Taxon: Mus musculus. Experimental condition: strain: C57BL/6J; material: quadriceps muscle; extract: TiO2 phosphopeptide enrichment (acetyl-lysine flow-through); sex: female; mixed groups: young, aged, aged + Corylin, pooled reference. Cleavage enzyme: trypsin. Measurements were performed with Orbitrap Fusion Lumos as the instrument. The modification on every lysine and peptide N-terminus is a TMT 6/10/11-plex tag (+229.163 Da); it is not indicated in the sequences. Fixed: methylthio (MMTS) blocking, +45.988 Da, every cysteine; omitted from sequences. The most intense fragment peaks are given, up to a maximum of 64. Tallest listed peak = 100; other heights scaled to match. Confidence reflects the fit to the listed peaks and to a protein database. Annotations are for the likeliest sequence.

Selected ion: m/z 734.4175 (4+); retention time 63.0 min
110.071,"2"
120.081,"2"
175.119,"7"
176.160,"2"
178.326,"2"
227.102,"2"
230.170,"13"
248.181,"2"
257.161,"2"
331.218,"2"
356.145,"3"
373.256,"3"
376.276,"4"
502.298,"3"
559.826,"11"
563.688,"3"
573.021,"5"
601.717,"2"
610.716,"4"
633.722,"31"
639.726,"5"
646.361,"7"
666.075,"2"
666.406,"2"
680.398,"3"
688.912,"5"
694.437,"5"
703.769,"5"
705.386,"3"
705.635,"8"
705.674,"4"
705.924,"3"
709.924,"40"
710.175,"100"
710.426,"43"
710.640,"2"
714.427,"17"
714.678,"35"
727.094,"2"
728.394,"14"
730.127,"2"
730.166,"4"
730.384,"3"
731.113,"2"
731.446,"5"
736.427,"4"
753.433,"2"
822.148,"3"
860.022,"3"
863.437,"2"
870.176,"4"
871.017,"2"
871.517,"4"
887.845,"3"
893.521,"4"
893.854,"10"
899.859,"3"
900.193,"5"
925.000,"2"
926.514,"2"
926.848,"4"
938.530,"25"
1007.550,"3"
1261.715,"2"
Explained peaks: 175.12 = y(1), 373.26 = y(3), 502.30 = y(4), 728.39 = y(6), 938.53 = y(8), 331.22 = b(1), 646.36 = b(4), 559.83 = b(6)++, 680.40 = b(8)++, 573.02 = b(9)+++, 610.72 = b(10)+++, 736.43 = b(13)+++, 257.16 = y(2)-NH3, 1007.55 = y(9)-H3PO4, 860.02 = y(13)-H3PO4++, 709.92 = precursor-H3PO4++++, 730.17 = precursor-NH3++++, 356.15 = internal-PEE, 230.17 = tag ion, 710.18 = precursor-H3PO4++++ M+1, 710.43 = precursor-H3PO4++++ M+2
First choice: TSIDKDIQKLS(+79.97)PIPEEVVR
Posterior probability: 0.99
Mods: phosphorylation on S11; Molecular formula: C119[13C]12H224N28[15N]3O41P; Precursor error: -1.3 ppm; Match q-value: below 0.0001